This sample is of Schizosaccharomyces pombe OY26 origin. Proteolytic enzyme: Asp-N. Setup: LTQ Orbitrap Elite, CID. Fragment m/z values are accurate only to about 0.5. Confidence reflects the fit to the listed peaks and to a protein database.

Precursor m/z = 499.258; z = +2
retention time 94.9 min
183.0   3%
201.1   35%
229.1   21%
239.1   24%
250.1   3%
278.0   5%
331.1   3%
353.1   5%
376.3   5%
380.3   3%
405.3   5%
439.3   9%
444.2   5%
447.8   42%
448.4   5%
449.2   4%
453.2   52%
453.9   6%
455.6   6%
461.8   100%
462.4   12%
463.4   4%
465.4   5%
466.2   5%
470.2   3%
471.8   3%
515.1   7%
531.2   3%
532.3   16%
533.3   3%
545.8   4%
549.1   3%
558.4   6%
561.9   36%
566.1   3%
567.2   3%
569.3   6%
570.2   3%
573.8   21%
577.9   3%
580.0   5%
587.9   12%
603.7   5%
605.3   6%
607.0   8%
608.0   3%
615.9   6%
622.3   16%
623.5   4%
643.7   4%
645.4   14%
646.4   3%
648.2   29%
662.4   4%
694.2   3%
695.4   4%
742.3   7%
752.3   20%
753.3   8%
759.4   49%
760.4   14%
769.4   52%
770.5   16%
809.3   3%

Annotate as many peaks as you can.
b7++ = 461.8, y6+ = 769.4, b6+ = 759.4, a2+ = 201.1, y2+ = 239.1, b2+ = 229.1, y6-NH3+ = 752.3, y5+ = 622.3, y6+ isotope = 770.5, b4+ = 532.3, b5+ = 645.4, b6+ isotope = 760.4, y6-NH3+ isotope = 753.3, b6-NH3+ = 742.3, y5-NH3+ = 605.3, y3+ = 353.1, y5+ isotope = 623.5, b5+ isotope = 646.4, b4+ isotope = 533.3

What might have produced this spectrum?
DLFRLNYG (very strong)